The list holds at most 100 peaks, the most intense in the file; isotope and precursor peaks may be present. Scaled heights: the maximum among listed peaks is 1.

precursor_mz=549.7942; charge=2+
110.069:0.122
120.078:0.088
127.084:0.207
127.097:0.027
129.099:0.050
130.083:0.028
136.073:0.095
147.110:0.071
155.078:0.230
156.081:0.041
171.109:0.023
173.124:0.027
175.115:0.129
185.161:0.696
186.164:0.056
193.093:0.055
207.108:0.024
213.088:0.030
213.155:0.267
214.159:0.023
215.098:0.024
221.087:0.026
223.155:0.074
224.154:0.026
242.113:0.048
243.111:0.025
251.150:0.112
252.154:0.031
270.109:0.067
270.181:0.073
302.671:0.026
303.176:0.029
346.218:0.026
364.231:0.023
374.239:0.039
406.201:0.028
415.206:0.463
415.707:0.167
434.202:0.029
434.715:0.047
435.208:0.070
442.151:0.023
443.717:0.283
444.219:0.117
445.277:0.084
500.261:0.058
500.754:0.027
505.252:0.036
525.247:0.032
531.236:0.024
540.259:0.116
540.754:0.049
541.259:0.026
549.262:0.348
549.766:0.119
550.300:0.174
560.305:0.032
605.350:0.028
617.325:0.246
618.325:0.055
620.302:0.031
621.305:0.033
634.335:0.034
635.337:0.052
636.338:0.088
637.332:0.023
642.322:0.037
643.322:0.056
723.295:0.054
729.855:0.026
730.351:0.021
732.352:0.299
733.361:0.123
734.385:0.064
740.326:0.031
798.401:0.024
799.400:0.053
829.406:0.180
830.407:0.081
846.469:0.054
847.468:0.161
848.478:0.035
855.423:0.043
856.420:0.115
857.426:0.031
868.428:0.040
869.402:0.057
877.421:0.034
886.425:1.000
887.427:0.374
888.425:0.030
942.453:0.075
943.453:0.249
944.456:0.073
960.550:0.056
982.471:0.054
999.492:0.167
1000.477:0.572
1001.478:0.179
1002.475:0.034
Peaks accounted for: 374.24 -> y3 +NLK; 445.28 -> y4 +A; 560.31 -> y5 +D; 617.33 -> y6 +G; 732.35 -> y7 +D; 829.41 -> y8 +P; 415.21 -> y8^2; 886.43 -> y9 +G; 443.72 -> y9^2; 500.26 -> y10^2 +L; 270.18 -> b3 +VLG; 406.20 -> y8-H2O^2; 869.40 -> y9-NH3; 434.72 -> y9-H2O^2; 435.21 -> y9-NH3^2; 270.11 -> GPD internal; 415.71 -> y8^2 iso1; 444.22 -> y9^2 iso1; 618.33 -> y6 iso1; 733.36 -> y7 iso1; 830.41 -> y8 iso1; 887.43 -> y9 iso1; 888.43 -> y9 iso2
Leading candidate: VLGPDGDANLK
How sure: 0.99
Close rivals: none close
Modified residues: none; Chemical formula: C47H79N13O17; Precursor mass error: +2.0 ppm; Intensity explained: 38%; Bonds covered: 8 of 10; Source protein: Plasma protease C1 inhibitor (Serping1, Q6P734); Observed mass: 1097.574 Da

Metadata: The material is from Rattus norvegicus. Experimental condition: strain: BXH6 recombinant inbred; material: liver; genotype: Tuft1 nonsense mutant. Protein digestion was performed with trypsin. How were the spectra acquired? On Orbitrap Exploris 480, using HCD.